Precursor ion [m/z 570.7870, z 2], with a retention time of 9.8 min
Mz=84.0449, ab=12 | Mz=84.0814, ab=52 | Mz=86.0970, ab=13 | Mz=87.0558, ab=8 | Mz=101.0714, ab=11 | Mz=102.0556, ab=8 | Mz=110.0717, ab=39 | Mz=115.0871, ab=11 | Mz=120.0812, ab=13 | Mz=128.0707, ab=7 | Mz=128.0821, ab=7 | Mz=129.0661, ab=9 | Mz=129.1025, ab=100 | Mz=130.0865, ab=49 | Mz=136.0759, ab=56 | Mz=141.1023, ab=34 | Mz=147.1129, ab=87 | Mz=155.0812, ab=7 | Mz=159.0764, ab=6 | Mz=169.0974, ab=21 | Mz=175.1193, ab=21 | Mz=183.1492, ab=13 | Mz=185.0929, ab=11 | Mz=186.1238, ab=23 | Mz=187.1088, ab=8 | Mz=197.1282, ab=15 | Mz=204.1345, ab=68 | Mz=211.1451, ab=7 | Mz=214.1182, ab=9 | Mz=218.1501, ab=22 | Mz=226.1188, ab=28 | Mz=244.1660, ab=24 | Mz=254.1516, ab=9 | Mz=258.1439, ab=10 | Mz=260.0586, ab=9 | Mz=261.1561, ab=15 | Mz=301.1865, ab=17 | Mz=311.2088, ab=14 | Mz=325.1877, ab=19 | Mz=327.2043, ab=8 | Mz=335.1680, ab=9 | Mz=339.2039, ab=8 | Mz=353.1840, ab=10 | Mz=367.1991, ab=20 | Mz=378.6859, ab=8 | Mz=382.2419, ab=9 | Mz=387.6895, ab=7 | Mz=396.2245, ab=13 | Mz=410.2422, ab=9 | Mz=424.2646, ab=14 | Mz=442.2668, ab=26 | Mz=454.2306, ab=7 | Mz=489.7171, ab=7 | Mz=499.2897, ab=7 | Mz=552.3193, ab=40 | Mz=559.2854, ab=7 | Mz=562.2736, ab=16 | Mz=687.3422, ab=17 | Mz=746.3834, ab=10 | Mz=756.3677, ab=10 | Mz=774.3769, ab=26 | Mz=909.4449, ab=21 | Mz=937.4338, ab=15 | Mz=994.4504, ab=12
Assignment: RVESSQSYGK (0.99)
Elemental formula: C47H77N15O18
Matched intensity: 53%
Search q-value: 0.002
Protein: Phospholipid/glycerol acyltransferase domain-containing protein (acl-14, A0A486WXW2)
Residues: 216-225
Annotated peaks:
m/z 84.0449: E-H2O immonium
m/z 84.0814: K-NH3 immonium
m/z 101.0714: Q immonium
m/z 102.0556: E immonium
m/z 129.1025: y1-H2O
m/z 130.0865: y1-NH3
m/z 136.0759: Y immonium
m/z 147.1129: y1
m/z 186.1238: y2-H2O
m/z 187.1088: y2-NH3
m/z 204.1345: y2
m/z 335.1680: y6 2+
m/z 367.1991: y3
m/z 378.6859: y7 2+
m/z 387.6895: b7 2+
m/z 454.2306: y4
m/z 559.2854: b5
m/z 562.2736: parent-NH3 2+
m/z 687.3422: b6
m/z 746.3834: a7
m/z 756.3677: b7-H2O
m/z 774.3769: b7
m/z 909.4449: a8
m/z 937.4338: b8
m/z 994.4504: b9

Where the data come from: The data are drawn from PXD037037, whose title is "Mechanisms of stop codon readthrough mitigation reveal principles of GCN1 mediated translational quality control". Species listed for the study: Caenorhabditis elegans and Homo sapiens. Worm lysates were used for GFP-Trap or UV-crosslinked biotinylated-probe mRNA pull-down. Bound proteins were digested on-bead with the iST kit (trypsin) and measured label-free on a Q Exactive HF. Enzyme used for proteolysis: trypsin. The peptide ions were fragmented by HCD; the mass spectrometer was Q Exactive HF.